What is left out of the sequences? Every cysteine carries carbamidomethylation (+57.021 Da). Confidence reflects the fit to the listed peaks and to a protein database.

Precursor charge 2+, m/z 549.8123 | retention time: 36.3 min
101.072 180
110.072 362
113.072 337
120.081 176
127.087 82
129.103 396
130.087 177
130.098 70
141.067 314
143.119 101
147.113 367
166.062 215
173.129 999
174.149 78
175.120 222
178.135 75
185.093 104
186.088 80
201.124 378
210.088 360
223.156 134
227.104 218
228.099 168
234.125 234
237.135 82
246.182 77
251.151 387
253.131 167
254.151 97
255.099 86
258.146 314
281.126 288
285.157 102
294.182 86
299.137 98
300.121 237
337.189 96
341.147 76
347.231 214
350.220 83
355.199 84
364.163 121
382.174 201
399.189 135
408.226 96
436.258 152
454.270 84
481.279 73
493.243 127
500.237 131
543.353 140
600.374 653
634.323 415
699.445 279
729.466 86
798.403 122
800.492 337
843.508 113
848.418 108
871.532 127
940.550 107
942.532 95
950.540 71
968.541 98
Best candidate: (+43.01)-PSATVGPVTVK
Probability correct: 99%
Next best: none
Mods: carbamylation on the N-terminus; Theoretical neutral mass: 1097.6081 Da; Precursor mass error: +1.8 ppm; Matched intensity: 42%; Backbone bonds with an ion: 9 of 10; Measured neutral mass: 1097.610 Da
Peak annotations:
113.072,a1
129.103,y1-H2O
130.087,y1-NH3
141.067,b1
147.113,y1
210.088,b2-H2O
228.099,b2
246.182,y2
254.151,int(VGP)
258.146,int(TVG)
281.126,b3-H2O
299.137,b3
347.231,y3
355.199,int(TVGP)
382.174,b4-H2O
543.353,y5
600.374,y6
699.445,y7
800.492,y8
871.532,y9
940.550,y10-H2O

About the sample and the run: Species sampled: Homo sapiens. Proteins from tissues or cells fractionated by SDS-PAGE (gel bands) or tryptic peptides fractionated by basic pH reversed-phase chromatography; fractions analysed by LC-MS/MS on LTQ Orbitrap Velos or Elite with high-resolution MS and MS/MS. The sample: clinical group: histologically normal; time: adult; material: heart; extract: basic reversed-phase peptide fractionation; method: basic reversed-phase fractionation, LTQ Orbitrap Velos; fraction: 14. Peptides were produced with trypsin as the protease. Fragmentation was done with HCD.